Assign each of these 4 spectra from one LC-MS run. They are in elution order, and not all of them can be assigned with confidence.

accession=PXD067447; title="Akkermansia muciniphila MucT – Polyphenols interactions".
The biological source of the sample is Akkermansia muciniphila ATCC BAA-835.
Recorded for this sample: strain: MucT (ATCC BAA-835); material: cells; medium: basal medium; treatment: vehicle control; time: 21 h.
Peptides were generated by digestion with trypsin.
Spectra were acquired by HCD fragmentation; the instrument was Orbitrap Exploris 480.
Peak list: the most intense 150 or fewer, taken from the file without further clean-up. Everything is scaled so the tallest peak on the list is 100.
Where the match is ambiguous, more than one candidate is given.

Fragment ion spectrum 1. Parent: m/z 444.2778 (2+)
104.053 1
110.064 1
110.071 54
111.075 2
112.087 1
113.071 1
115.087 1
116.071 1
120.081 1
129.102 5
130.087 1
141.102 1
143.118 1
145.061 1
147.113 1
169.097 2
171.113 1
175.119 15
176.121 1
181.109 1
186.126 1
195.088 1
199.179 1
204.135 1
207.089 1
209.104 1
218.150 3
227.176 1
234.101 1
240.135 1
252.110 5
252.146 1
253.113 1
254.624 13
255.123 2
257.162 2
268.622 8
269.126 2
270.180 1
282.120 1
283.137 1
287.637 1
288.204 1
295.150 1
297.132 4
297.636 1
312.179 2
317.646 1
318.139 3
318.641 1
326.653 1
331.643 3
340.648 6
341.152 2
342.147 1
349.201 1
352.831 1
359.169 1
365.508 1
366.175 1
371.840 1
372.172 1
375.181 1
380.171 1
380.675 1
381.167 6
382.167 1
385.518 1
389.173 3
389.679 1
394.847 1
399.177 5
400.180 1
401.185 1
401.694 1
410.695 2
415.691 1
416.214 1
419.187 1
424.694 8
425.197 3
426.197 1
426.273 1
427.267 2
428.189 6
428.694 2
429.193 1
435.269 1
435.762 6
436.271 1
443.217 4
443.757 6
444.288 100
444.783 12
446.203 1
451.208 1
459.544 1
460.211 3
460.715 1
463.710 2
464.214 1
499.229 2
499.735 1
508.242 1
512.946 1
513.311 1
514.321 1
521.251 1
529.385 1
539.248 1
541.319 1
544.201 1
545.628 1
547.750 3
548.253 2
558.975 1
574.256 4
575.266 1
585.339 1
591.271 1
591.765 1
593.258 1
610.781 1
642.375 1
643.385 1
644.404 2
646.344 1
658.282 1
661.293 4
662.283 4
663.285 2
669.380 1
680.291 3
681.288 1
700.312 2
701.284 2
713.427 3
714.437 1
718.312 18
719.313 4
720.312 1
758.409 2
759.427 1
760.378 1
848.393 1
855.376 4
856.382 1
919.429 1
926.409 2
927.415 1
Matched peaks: no ion series assigned
Ranked matches: no reliable match

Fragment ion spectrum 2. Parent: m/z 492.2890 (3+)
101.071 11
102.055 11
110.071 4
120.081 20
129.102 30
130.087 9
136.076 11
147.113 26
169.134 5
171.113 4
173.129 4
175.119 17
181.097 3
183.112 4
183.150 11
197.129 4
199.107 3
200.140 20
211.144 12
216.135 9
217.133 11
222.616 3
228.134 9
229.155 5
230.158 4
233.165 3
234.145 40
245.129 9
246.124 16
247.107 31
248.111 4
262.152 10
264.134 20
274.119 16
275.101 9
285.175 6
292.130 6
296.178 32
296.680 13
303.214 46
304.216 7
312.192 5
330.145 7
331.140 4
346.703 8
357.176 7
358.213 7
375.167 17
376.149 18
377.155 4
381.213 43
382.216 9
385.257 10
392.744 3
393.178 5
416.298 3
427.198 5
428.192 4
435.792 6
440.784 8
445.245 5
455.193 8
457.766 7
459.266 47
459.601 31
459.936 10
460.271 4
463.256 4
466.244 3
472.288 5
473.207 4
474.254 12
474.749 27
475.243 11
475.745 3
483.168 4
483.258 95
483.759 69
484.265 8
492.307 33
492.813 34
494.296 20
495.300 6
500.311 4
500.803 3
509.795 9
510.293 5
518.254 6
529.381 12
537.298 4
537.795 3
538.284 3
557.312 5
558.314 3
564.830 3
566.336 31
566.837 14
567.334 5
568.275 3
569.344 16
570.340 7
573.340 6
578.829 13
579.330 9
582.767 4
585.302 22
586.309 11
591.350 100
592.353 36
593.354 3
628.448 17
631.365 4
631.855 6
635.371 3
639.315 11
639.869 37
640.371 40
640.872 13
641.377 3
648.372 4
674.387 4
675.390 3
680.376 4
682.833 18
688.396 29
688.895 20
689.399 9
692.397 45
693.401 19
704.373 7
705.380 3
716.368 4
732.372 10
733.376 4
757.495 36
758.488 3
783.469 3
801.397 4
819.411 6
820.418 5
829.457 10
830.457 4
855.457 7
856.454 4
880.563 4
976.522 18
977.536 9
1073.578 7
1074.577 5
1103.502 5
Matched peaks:
120.081: immonium F
136.076: immonium Y
169.134: a2
175.119: y1
197.129: b2
303.214: y2
304.216: y2 iso1
459.266: y11³⁺
459.601: y11³⁺ iso1
459.936: y11³⁺ iso2
460.271: y11³⁺ iso3
509.795: y8²⁺
510.293: y8²⁺ iso1
566.336: y9²⁺
566.837: y9²⁺ iso1
567.334: y9²⁺ iso2
639.869: y10²⁺
640.371: y10²⁺ iso1
640.872: y10²⁺ iso2
641.377: y10²⁺ iso3
688.396: y11²⁺
688.895: y11²⁺ iso1
689.399: y11²⁺ iso2
732.372: y6-NH3
733.376: y6-NH3 iso1
Ranked matches:
1. VPFIIRYPADKR, 85%
Share of listed intensity explained: 22%; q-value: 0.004
Further peaks fit a co-eluting peptide: QYTPLFSK/2 at m/z 492.26, with y1 147.113, y2 234.145, b2 292.130, y3 381.213, b3 393.178, y4 494.296, y5 591.350, y6 692.397, y7 855.457

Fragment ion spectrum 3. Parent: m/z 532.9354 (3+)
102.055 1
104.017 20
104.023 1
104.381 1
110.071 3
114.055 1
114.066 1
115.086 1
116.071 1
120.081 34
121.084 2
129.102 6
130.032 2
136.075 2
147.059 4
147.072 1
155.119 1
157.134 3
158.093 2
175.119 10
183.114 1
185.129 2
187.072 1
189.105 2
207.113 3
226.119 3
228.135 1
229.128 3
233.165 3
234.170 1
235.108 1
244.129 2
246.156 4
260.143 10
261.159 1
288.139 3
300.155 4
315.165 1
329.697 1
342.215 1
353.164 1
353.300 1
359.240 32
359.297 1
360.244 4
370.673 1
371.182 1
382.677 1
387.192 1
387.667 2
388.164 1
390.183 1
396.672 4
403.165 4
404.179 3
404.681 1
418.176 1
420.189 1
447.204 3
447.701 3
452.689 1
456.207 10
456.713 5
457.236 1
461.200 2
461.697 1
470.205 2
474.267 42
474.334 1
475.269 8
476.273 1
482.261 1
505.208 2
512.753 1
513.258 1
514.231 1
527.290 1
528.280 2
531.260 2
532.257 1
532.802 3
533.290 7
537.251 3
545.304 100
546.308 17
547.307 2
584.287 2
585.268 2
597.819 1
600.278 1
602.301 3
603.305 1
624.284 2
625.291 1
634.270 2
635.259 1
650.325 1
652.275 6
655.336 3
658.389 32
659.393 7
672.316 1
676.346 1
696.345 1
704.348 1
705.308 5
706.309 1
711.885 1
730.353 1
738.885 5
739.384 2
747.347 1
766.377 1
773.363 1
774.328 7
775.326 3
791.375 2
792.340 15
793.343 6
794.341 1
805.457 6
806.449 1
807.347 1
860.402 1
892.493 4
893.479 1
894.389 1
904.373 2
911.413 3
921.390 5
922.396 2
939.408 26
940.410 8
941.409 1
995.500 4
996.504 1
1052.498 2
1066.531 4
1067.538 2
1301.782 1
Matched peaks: no ion series assigned
Ranked matches: unidentified

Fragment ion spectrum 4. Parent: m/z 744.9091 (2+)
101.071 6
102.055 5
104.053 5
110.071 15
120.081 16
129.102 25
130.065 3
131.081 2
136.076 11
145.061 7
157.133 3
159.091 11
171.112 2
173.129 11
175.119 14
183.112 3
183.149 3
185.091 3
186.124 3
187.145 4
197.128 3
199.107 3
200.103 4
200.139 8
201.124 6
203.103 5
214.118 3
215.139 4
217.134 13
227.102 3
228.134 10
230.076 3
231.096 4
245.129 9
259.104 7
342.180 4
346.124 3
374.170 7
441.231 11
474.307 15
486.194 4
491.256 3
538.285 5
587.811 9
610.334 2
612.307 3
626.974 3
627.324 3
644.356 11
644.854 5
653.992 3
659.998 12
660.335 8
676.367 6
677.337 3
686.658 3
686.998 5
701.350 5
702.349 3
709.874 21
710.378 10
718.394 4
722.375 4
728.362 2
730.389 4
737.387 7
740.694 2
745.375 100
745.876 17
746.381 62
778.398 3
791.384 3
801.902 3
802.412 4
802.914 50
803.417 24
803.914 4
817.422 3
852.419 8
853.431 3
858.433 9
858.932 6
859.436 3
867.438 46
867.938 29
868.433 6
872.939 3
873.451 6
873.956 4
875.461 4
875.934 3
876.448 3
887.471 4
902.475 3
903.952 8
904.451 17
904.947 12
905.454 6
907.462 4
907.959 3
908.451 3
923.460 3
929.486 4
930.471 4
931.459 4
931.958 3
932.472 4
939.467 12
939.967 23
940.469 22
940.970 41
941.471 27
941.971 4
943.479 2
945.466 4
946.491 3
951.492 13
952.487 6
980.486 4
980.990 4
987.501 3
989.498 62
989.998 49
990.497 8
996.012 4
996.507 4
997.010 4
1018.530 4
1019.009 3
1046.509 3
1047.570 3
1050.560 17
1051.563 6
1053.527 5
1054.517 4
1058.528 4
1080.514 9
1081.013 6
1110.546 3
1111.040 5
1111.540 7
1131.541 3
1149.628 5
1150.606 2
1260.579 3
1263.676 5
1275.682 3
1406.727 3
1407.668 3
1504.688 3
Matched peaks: no ion series assigned
Ranked matches: no reliable match